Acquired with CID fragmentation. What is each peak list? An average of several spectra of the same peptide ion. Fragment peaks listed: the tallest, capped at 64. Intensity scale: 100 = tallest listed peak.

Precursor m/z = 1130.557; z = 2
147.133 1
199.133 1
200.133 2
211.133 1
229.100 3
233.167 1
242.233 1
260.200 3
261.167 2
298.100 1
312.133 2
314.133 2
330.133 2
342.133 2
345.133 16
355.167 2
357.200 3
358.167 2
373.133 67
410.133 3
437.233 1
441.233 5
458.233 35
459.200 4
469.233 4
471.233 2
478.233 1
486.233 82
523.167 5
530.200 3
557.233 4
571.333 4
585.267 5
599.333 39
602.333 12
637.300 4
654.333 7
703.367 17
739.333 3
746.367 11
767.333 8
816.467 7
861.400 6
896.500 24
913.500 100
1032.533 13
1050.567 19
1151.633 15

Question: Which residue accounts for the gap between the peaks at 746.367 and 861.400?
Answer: That is a gap of 115.033, so it matches aspartate (D) (residue mass 115.027).

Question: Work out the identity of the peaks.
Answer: 260.200 (y2 +IK), 602.333 (y5 +NNN), 703.367 (y6 +T), 816.467 (y7 +L), 913.500 (y8 +P), 1050.567 (y9 +H), 1151.633 (y10 +T), 486.233 (b4), 599.333 (b5 +L), 746.367 (b6 +F), 861.400 (b7 +D), 357.200 (y3-17), 896.500 (y8-17), 1032.533 (y9-18), 458.233 (a4), 410.133 (int FDM[+15.9949])

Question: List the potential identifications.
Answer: Q[-17.0265]NFLLFDM[+15.9949]TTHPLTNNNIK (prob. 0.99)